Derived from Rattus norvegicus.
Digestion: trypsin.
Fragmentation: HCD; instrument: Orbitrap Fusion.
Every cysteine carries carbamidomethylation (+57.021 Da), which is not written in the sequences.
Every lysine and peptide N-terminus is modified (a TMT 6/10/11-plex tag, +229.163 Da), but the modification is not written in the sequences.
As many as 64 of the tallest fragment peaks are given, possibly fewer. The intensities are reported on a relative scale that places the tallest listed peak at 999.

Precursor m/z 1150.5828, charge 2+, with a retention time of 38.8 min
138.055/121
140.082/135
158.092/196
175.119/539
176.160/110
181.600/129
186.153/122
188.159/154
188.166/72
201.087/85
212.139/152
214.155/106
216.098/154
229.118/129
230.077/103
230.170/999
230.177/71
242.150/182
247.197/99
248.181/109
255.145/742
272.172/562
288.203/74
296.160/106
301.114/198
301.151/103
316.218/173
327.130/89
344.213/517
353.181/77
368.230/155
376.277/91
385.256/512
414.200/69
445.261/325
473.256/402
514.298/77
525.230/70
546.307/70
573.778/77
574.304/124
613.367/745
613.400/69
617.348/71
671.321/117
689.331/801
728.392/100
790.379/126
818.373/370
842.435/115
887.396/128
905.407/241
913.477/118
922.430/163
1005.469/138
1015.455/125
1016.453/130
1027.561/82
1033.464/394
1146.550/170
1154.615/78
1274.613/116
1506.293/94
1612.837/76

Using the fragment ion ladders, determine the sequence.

In neutral form, the 2+ precursor at m/z 1150.5828 has a mass of 2299.151 Da.

y ladder (C-terminus first), start = water + proton (19.018):
y1 175.119: +156.101 = R
y2 272.172: +97.053 = P
y3 385.256: +113.084 = L/I
y4 514.298: +129.042 = E
y5 613.367: +99.069 = V
y6 728.392: +115.025 = D
y(n) 842.435: +114.043 = perhaps N, or G + G
y(n) 913.477: +71.042 = A
y(n) 1154.615: +241.138 = a gap that could be L/I + Q
Last y ion to MH+: 1145.54 = an unassigned stretch

b-ion series, N-terminus onward, starting at 1.007 (a proton):
b1 344.213: +343.206 = N with the terminal +229.16
b2 473.256: +129.043 = E
b3 574.304: +101.048 = T
b4 689.331: +115.027 = D
b5 818.373: +129.042 = E
b6 905.407: +87.034 = S
b7 1033.464: +128.057 = Q
b8 1146.550: +113.086 = L/I
b9 1274.613: +128.063 = Q

Between the cleavages of b 1274.613 and y 913.477, by the precursor mass: 113.08 = L/I

What the steps support is NETDESQLQLA[114.043]DVELPR; they leave the rest open. I and L are not distinguished.

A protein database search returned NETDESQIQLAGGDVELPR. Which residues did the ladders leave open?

GG weighs 114.043, for the gap of 114.043.
The peptide's calculated mass is 2299.149 Da.

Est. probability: 0.99
Fragment assignments:
y1+ 175.119
y2+ 272.172
y3+ 385.256
y4+ 514.298
y5+ 613.367
y6+ 728.392
y8+ 842.435
y9+ 913.477
y11+ 1154.615
b1+ 344.213
b2+ 473.256
b3+ 574.304
b4+ 689.331
b5+ 818.373
b6+ 905.407
b7+ 1033.464
b8+ 1146.550
b9+ 1274.613
y1-NH3+ 158.092
y2-NH3+ 255.145
y3-NH3+ 368.230
b4-H2O+ 671.321
b6-H2O+ 887.396
b7-H2O+ 1015.455
a1+ 316.218
a2+ 445.261
a3+ 546.307
a5+ 790.379
a7+ 1005.469
internal QI-CO 214.155
internal SQ 216.098
internal VE 229.118
internal GGD 230.077
internal QI 242.150
internal AGGD 301.114
tag ion 230.170
b7-H2O+ isotope 1016.453